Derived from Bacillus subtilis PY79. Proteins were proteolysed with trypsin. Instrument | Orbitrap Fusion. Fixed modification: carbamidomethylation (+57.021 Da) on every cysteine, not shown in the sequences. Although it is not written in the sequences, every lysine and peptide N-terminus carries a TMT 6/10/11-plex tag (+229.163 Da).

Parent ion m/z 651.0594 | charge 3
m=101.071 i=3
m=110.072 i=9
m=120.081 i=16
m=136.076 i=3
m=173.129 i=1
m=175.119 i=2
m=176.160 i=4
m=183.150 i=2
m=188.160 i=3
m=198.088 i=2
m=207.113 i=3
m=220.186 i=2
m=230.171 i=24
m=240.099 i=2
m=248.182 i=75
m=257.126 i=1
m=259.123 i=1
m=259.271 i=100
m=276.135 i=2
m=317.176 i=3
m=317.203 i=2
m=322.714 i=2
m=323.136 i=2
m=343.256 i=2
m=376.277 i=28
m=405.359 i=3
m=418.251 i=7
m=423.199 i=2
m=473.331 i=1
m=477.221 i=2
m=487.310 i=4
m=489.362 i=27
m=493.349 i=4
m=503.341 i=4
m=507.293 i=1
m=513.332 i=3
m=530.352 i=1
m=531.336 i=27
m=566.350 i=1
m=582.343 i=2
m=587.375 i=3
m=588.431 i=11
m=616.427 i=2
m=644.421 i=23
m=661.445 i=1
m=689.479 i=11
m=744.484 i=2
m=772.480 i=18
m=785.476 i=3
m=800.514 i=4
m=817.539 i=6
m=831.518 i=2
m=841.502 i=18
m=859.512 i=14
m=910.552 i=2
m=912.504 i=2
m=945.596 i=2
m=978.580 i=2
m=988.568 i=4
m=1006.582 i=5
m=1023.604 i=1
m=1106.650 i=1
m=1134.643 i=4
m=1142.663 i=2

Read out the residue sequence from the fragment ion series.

The precursor, m/z 651.0594 with charge state 3+, has neutral mass 1950.156 Da.

y fragments, read from the C-terminus, starting with one water and one proton (19.018):
y1 376.277: +357.259 = K(+229.16)
y2 489.362: +113.085 = L/I
y3 588.431: +99.069 = V
y4 689.479: +101.048 = T
y5 817.539: +128.060 = Q
y6 945.596: +128.057 = Q
What is left from the last y ion to MH+: 1005.57 = a gap, not read here

The b series is read from the N-terminus and starts from a proton (1.007):
b1 317.203: +316.196 = S with the terminal +229.16
b2 418.251: +101.048 = T
b3 531.336: +113.085 = L/I
b4 644.421: +113.085 = L/I
b5 772.480: +128.059 = Q
b6 859.512: +87.032 = S
b7 1006.582: +147.070 = F
b8 1134.643: +128.061 = Q

This spectrum was matched to STIIQSFQQTVLK, which has a computed mass of 1950.156 Da. The steps do not tell L from I, so the letters chosen there are not shown by the ladders.

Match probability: 0.99
Peak identities: y(1) at 376.277, y(2) at 489.362, y(3) at 588.431, y(4) at 689.479, y(5) at 817.539, y(6) at 945.596, b(1) at 317.203, b(2) at 418.251, b(3) at 531.336, b(4) at 644.421, b(5) at 772.480, b(6) at 859.512, b(7) at 1006.582, b(8) at 1134.643, y(5)-17 at 800.514, b(6)-18 at 841.502, b(7)-18 at 988.568, a(3) at 503.341, a(4) at 616.427, a(5) at 744.484, a(6) at 831.518, a(7) at 978.580, a(8) at 1106.650, int(QQ) at 257.126, int(FQ) at 276.135, immonium Q at 101.071, immonium F at 120.081, cleaved tag at 230.171